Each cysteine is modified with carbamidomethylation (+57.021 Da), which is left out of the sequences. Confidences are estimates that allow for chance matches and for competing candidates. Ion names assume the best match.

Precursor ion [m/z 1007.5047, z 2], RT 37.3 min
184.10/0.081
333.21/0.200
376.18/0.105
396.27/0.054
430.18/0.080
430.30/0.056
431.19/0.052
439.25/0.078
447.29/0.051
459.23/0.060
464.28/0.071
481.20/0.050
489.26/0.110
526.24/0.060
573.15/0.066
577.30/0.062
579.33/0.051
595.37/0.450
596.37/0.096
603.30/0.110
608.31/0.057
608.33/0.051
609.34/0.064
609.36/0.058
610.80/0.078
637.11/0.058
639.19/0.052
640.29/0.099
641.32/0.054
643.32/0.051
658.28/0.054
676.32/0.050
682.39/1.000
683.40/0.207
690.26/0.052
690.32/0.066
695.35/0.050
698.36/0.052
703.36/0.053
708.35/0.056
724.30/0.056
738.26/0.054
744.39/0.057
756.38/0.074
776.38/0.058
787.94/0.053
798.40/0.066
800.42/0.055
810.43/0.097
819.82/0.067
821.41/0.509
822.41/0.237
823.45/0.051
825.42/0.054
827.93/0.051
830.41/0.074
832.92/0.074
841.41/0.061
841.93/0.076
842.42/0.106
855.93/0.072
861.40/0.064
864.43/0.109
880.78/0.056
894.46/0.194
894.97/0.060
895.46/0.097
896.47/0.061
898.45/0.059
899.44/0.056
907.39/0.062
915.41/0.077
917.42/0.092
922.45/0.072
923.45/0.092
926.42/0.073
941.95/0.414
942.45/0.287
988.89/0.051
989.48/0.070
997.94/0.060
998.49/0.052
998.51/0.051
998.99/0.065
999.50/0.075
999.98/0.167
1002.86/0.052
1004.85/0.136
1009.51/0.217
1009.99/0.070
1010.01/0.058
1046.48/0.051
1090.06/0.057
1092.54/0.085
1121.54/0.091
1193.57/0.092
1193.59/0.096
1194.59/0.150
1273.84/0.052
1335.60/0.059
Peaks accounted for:
b7	682.39
y7	821.41
b6	595.37
y7 13C	822.41
b7 13C	683.40
y3	333.21
b9	894.46
b6 13C	596.37
b12	1193.59
b11	1092.54
b2-NH3	184.10
y8	922.45
b5-H2O	464.28
y5	609.34
b6-H2O	577.30
y6	724.30
Proposed peptide: VTSPPLSPDPTTPDYINSL
Posterior probability: 90%
PTMs: none; Chemical formula: C90H140N20O32; Theoretical neutral mass: 2012.9943 Da; Source protein: Dihydropyrimidinase-related protein 3 (DPYSL3, Q14195); Protein positions: 302-320; Organism: Homo sapiens; Residues the ladder does not order: V1-L6, P8-D9, P10-T11, Y15-I16, N17-L19

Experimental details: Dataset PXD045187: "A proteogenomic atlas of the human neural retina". Species: Homo sapiens. Conditions of this sample: material: neural retina; clinical group: healthy (no visual impairment). The proteins underwent chymotrypsin digestion. For these measurements the instrument was timsTOF Pro 2. Fragment m/z values are accurate only to about 0.5.